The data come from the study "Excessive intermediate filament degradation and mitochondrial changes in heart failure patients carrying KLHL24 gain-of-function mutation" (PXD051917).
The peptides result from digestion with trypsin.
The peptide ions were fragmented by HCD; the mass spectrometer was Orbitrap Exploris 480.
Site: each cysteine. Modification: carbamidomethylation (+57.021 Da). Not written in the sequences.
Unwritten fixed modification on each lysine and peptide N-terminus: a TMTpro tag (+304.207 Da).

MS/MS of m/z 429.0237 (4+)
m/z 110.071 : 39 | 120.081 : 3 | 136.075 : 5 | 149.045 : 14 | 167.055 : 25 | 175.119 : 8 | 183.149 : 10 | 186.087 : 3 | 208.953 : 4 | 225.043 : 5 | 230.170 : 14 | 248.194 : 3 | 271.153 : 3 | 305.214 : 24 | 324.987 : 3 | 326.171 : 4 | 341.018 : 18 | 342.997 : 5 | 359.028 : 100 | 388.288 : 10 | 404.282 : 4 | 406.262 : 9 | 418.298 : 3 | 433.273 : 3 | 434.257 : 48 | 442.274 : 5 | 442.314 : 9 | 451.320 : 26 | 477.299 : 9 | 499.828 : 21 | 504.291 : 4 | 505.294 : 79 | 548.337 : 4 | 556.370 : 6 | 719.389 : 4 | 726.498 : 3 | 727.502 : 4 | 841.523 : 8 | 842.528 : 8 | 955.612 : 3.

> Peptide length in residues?
7 residues in total.

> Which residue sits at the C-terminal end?
Lysine (K).

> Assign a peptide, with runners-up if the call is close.
EAPIDKK
Assignment confidence: 99%

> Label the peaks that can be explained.
- intact tag, 305.214
- int. PID, 326.171
- a1, 406.262
- b1, 434.257
- y2++, 442.314
- y1, 451.320
- a2, 477.299
- y3++, 499.828
- b2, 505.294
- y4++, 556.370

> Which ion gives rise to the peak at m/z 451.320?
m/z 451.320 is identified as y1, representing the last residue (K), charge 1+.

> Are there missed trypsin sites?
No cut occurred after K6, so the count is 1.